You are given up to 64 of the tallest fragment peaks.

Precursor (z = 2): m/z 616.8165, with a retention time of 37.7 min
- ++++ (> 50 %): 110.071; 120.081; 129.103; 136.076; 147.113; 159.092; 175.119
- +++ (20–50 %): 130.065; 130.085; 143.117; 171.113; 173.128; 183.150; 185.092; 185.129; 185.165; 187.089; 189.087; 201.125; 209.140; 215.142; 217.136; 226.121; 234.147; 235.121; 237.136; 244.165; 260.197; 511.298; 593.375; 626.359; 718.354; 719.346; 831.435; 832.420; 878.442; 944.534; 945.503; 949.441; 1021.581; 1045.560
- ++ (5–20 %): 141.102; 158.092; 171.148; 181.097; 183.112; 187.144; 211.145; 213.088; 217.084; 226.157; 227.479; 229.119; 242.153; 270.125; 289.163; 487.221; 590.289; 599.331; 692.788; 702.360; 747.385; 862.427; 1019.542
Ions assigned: y1-NH3 158.09 | immonium W 159.09 | y1 175.12 | b2-H2O 270.13 | y5 590.29 | y6 719.35 | y7 832.42 | y8 945.50
Top candidate: WTLLQ(+0.98)EQGTR
Estimated confidence: 90%
Alternative assignments: none
Modified residues: deamidation on Q5 | Chemical formula: C54H85N15O18 | Error: -1.0 ppm | Matched intensity: 18% | Bond coverage: 5 of 9 | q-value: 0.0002 | Neutral mass: 1231.618 Da

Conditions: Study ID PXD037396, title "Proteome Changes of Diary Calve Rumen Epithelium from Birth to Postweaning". Sample source (organism): Bos taurus. Sample details: strain: Holstein; material: rumen epithelium. The proteins had been digested by trypsin. Which instrument and fragmentation? Q Exactive HF and HCD.